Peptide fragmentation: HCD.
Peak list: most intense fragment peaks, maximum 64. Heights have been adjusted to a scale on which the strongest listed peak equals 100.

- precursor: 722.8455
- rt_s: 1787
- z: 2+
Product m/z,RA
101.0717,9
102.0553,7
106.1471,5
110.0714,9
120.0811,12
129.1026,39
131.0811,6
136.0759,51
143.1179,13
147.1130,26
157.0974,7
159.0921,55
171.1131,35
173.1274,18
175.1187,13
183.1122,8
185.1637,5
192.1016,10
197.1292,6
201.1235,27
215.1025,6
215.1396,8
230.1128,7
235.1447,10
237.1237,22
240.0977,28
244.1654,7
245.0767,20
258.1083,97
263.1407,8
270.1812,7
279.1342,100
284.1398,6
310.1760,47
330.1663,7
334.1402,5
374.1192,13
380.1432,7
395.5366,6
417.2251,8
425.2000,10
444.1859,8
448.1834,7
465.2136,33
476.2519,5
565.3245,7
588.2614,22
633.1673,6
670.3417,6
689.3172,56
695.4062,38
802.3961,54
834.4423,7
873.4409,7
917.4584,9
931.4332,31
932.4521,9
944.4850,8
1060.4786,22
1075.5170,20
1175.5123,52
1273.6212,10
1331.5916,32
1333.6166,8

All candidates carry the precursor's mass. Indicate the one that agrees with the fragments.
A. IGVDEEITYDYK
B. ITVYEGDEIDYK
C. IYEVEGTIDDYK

Select A (IGVDEEITYDYK).

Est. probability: 99%
Fragment ions: 102.0553 = Imm-E | 129.1026 = y1-H2O | 136.0759 = Imm-Y | 143.1179 = a2 | 147.1130 = y1 | 171.1131 = b2 | 270.1812 = b3 | 310.1760 = y2 | 374.1192 = internal-DEE | 380.1432 = internal-TYD | 425.2000 = y3 | 588.2614 = y4 | 689.3172 = y5 | 802.3961 = y6 | 931.4332 = y7 | 1060.4786 = y8 | 1175.5123 = y9 | 1331.5916 = y11